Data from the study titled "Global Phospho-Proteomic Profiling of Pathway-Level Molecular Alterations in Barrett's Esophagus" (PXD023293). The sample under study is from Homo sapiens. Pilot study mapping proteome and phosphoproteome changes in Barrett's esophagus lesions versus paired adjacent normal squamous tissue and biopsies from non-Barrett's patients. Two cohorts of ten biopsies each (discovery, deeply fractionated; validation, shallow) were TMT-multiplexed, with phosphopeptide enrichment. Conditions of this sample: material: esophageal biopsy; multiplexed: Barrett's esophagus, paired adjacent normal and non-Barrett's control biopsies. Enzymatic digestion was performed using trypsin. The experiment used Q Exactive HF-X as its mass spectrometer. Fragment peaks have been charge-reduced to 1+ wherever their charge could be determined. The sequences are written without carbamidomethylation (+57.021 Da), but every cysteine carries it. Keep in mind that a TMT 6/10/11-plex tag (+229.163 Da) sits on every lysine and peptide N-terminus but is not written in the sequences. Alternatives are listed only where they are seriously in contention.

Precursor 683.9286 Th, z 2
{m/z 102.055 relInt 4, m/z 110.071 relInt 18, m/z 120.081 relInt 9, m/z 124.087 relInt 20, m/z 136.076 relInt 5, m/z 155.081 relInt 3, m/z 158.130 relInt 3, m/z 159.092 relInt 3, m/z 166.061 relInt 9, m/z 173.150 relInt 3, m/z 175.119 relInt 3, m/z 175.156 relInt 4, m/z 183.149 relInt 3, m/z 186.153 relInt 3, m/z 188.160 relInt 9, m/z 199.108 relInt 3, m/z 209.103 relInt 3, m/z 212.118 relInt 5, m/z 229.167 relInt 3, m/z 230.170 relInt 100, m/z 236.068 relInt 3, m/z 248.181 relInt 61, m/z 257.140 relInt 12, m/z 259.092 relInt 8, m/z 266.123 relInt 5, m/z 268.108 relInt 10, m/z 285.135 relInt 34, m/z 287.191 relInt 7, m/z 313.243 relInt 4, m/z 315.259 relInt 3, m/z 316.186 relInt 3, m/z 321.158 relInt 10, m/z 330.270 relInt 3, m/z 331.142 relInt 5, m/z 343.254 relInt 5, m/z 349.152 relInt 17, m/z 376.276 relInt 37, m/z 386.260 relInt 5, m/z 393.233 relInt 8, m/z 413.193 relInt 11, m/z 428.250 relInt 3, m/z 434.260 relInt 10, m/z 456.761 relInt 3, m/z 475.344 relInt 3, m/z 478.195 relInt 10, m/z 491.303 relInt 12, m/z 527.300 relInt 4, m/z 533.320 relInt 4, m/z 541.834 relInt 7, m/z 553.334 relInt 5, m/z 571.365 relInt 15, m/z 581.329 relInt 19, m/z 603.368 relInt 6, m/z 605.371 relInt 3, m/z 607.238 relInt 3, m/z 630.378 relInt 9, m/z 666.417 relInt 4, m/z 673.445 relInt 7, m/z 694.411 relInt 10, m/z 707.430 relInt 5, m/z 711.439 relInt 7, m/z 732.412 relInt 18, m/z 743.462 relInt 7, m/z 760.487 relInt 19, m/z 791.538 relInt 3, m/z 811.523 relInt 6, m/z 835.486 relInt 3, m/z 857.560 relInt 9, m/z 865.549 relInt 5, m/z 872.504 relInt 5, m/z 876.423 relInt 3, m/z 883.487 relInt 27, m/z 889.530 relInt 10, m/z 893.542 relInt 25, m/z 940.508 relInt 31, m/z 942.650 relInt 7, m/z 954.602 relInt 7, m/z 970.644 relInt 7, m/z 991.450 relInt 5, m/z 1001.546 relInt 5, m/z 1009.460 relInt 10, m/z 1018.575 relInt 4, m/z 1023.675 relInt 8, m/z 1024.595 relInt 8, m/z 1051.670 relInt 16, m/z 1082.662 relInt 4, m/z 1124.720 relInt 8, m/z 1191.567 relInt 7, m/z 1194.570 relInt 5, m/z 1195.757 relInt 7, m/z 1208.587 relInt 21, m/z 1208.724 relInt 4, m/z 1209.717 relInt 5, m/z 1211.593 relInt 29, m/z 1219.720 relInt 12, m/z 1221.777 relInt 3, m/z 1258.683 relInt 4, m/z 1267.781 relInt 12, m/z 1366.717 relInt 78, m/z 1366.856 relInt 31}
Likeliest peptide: GFFIKPTV
Confidence in the match: 40%
Measured neutral mass: 1365.843 Da
Peaks accounted for:
cleaved tag: 230.170
prec: 1366.856
b3: 581.329
b5: 1051.670
b2: 434.260
b4: 694.411
Imm-F: 120.081
a5: 1023.675
y4: 673.445
b1: 287.191
a3: 553.334
a4: 666.417
y3: 316.186